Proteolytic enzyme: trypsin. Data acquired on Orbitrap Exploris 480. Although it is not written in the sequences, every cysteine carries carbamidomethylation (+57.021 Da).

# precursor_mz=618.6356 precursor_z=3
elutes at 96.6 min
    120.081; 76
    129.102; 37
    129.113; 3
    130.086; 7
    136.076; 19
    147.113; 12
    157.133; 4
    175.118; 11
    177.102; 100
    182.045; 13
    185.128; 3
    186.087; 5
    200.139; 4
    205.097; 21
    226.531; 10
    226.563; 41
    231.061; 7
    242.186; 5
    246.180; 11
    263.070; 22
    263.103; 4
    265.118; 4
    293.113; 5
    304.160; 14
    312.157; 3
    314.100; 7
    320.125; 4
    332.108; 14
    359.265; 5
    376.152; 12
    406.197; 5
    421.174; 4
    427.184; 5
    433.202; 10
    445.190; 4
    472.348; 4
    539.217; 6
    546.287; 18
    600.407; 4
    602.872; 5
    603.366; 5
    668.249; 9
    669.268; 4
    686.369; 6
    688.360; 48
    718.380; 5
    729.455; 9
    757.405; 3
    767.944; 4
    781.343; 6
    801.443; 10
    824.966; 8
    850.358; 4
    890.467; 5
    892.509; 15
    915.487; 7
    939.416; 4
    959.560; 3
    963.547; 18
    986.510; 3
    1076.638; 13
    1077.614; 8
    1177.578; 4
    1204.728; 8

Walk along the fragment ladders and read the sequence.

The 3+ precursor ion, m/z 618.6356, has neutral mass 1852.885 Da.

The y series goes from the C-terminus, and its starting value is water plus a proton (19.018):
y1 175.118: +156.100 = R
y2 304.160: +129.042 = E
y3 433.202: +129.042 = E
y4 546.287: +113.085 = L/I
y6 688.360: +142.073 = tentatively A + A
y7 801.443: +113.083 = L/I
y8 915.487: +114.044 = N
From the final y ion to the full peptide (MH+): 938.41 = a stretch that the mass alone does not identify

We read the b series from the N-terminus, starting from a proton (1.007):
b2 263.070: +262.063 = tentatively D + M(+15.99), or M + M, order unknown
b3 376.152: +113.082 = L/I
b4 539.217: +163.065 = Y
b6 781.343: +242.126 = tentatively E + L/I, or K + N, order unknown
b8 939.416: +158.073 = tentatively A + S, or G + T, order unknown

Putting the steps together: [gap 262.063]LY[gap 242.126][gap 158.073]NL[gap 142.073]LEER. This is not a full sequence. Mass does not tell L from I, so L stands for either.

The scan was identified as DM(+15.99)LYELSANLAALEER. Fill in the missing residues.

The gap of 262.063 is DM(+15.99), calculated 262.062.
The gap of 242.126 is EL, calculated 242.127.
The gap of 158.073 is SA, calculated 158.069.
The gap of 142.073 is AA, calculated 142.074.
Its calculated mass is 1852.888 Da, and the precursor gives 1852.885.

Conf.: 0.99
Ions assigned: 129.11 R immonium; 136.08 Y immonium; 175.12 y1; 263.07 b2; 304.16 y2; 376.15 b3; 406.20 internal-LYE; 433.20 y3; 539.22 b4; 546.29 y4; 688.36 y6; 781.34 b6; 801.44 y7; 850.36 b7-H2O; 915.49 y8; 939.42 b8
Probably mixed in: GFDDTIKIAYEQLLVK/3 at m/z 618.34, with 147.11 y1; 205.10 b2; 246.18 y2; 320.13 b3; 359.27 y3; 472.35 y4; 600.41 y5; 892.51 y7; 963.55 y8; 1076.64 y9; 1204.73 y10